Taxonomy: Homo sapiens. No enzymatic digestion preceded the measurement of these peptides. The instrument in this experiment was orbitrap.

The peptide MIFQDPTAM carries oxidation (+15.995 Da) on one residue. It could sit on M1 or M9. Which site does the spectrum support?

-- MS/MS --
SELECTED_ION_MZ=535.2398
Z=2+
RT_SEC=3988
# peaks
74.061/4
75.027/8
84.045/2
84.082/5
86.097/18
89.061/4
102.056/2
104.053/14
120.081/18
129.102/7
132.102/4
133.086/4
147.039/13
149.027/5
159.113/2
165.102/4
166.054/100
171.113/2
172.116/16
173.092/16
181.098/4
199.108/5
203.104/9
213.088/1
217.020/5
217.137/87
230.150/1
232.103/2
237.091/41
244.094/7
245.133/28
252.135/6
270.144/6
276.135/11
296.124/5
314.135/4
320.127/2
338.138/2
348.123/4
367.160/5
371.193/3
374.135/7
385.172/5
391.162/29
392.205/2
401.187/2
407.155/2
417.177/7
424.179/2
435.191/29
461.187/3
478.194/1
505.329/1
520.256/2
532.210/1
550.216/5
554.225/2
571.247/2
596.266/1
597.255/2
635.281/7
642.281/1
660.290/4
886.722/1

The modification is assigned to M9: MIFQDPTAM[Oxidation]. M9, not M1, is consistent with y1 at 166.054, y2 at 237.091 and y4 at 435.191.

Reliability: near certain
Fragment ions:
mz,ion
166.054,y1
217.137,a2
237.091,y2
391.162,internal FQD
435.191,y4
245.133,b2
120.081,Imm-F
86.097,Imm-L/I
173.092,y2-CH4SO
104.053,Imm-M
276.135,internal FQ
244.094,internal QD
635.281,b5
417.177,y4-H2O
252.135,internal PTA-H2O
270.144,internal PTA
296.124,internal DPT-H2O
550.216,y5
385.172,internal DPTA
199.108,internal PT
74.061,Imm-T
181.098,internal PT-H2O
314.135,internal DPT
371.193,y4-CH4SO
102.056,y1-CH4SO
338.138,y3
320.127,y3-H2O
392.205,b3
84.045,Imm-Q-NH3
520.256,b4
171.113,internal PT-CO
532.210,y5-H2O
213.088,internal DP